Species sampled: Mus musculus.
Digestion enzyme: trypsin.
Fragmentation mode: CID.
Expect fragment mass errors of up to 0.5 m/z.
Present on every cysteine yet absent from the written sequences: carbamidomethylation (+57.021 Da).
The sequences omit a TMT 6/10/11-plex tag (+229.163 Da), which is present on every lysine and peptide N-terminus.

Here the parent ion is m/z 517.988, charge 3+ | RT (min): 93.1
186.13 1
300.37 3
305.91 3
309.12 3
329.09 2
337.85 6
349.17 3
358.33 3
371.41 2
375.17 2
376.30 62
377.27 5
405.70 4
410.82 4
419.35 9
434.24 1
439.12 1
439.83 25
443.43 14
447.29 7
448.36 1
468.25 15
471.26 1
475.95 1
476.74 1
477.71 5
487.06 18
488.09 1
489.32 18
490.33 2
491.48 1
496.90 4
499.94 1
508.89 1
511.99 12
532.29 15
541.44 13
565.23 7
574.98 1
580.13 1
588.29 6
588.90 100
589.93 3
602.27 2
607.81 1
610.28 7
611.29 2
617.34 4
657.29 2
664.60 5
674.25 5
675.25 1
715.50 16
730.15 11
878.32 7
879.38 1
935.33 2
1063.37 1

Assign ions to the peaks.
376.30 = y1, 309.12 = y3++, 337.85 = y4++, 419.35 = y5++, 715.50 = b5, 439.83 = b6++, 468.25 = b7++, 588.90 = b9++, 349.17 = b5-H2O++, 489.32 = y2 or b3, 532.29 = y7++ or b8++, 511.99 = p-H2O+++, 377.27 = y1 isotope

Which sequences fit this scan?
ASTLLYGQLK [almost certain, 99%]

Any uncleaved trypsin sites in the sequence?
There are none.

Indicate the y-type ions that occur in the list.
y1, y3, y4 and y5.